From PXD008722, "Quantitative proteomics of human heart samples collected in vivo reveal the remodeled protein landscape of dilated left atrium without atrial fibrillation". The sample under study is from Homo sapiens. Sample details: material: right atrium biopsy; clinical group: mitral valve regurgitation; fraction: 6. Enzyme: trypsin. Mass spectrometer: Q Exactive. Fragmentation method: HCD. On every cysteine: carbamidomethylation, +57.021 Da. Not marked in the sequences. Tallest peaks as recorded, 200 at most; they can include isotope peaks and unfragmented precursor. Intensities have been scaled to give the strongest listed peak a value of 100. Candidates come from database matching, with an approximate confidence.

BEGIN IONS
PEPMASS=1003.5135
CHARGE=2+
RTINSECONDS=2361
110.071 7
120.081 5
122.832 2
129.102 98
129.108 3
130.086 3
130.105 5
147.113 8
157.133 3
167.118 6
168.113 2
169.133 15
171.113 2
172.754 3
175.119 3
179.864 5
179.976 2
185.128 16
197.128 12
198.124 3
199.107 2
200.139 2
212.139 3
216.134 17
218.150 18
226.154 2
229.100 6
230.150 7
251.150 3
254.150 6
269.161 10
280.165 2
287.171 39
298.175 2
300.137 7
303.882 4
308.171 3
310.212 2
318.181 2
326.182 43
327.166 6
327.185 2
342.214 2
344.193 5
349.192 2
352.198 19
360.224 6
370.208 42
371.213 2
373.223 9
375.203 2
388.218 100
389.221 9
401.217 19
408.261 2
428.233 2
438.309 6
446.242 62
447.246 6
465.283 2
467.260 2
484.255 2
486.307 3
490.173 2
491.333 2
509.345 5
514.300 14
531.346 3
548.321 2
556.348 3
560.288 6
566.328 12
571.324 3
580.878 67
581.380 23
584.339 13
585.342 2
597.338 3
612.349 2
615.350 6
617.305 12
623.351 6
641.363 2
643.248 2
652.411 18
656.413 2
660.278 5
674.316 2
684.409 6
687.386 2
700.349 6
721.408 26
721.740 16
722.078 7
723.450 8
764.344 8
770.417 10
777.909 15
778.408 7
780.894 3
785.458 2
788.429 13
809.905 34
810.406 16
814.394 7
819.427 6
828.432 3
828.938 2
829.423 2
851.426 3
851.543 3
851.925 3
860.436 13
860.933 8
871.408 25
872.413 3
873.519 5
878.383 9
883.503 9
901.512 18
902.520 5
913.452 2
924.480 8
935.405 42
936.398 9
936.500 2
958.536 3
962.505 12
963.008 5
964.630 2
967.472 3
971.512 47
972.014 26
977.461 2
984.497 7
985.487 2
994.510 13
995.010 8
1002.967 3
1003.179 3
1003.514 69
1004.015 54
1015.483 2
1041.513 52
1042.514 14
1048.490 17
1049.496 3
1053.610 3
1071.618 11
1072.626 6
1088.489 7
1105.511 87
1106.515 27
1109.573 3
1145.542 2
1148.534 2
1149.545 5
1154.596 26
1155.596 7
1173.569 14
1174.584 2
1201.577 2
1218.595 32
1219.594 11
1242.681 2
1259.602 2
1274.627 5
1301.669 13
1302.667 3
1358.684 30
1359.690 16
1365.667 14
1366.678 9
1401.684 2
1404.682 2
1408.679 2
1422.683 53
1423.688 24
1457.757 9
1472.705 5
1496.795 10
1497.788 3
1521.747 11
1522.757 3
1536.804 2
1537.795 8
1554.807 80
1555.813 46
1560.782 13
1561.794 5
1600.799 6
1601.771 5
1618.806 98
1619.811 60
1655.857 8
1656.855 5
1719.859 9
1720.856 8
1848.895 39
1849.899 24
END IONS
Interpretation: ASKTPVGFIGLGNM(ox)GNPMAK - very high
PTMs: oxidation on M14
Molecular formula: C87H144N24O26S2
Calculated mass: 2005.0125 Da
Precursor error: -0.0 ppm
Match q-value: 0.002
Species: Homo sapiens
Neutral mass: 2005.012 Da
Peptide ends: one end was not made by the enzyme
Stretches of unproven order: A1-S2
Peak identities:
120.081 imm F
129.102 y1-H2O
130.086 y1-NH3
130.105 y1-H2O isotope
147.113 y1
169.133 internal PV-CO
171.113 internal IG
197.128 internal PV
198.124 internal SK-H2O
199.107 internal TP
200.139 y2-H2O
212.139 internal KT-H2O
216.134 internal SK
218.150 y2
229.100 internal PM
230.150 internal KT
254.150 internal PVG
269.161 b3-H2O
280.165 internal TPV-H2O
287.171 b3
298.175 internal TPV
300.137 internal PMA
318.181 internal GFI
349.192 y3
360.224 a4
370.208 b4-H2O
371.213 b4-H2O isotope
375.203 internal GFIG
388.218 b4
389.221 b4 isotope
401.217 internal PVGF
428.233 y4-H2O
446.242 y4
447.246 y4 isotope
467.260 b5-H2O
514.300 internal PVGFI
556.348 a6
560.288 y5
566.328 b6-H2O
571.324 internal PVGFIG
584.339 b6
585.342 b6 isotope
617.305 y6
623.351 b7-H2O
641.363 b7
764.344 y7
770.417 b8-H2O
777.909 y16-CH4SO++
778.408 y16-CH4SO++ isotope
780.894 b16++
788.429 b8
809.905 y16++
810.406 y16++ isotope
828.432 y17-CH4SO++
828.938 y17-CH4SO++ isotope
829.423 b17++
851.426 y17-H2O++
851.925 y17-H2O++ isotope
860.436 y17++
860.933 y17++ isotope
871.408 y9-CH4SO
872.413 y9-CH4SO isotope
873.519 a9
878.383 y8
883.503 b9-H2O
901.512 b9
902.520 b9 isotope
924.480 y18++
935.405 y9
958.536 b10
971.512 precursor-CH4SO++
972.014 precursor-CH4SO++ isotope
984.497 y10-CH4SO
994.510 precursor-H2O++
995.010 precursor-H2O++ isotope
1003.514 precursor++
1004.015 precursor++ isotope
1041.513 y11-CH4SO
1042.514 y11-CH4SO isotope
1048.490 y10
1049.496 y10 isotope
1053.610 b11-H2O
1071.618 b11
1072.626 b11 isotope
1088.489 y11-NH3
1105.511 y11
1106.515 y11 isotope
1154.596 y12-CH4SO
1155.596 y12-CH4SO isotope
1201.577 y12-NH3
1218.595 y12
1219.594 y12 isotope
1242.681 b13
1301.669 y13-CH4SO
1302.667 y13-CH4SO isotope
1358.684 y14-CH4SO
1359.690 y14-CH4SO isotope
1365.667 y13
1366.678 y13 isotope
1422.683 y14
1423.688 y14 isotope
1457.757 y15-CH4SO
1521.747 y15
1522.757 y15 isotope
1554.807 y16-CH4SO
1555.813 y16-CH4SO isotope
1560.782 b16
1561.794 b16 isotope
1601.771 y16-NH3
1618.806 y16
1619.811 y16 isotope
1655.857 y17-CH4SO
1656.855 y17-CH4SO isotope
1719.859 y17
1720.856 y17 isotope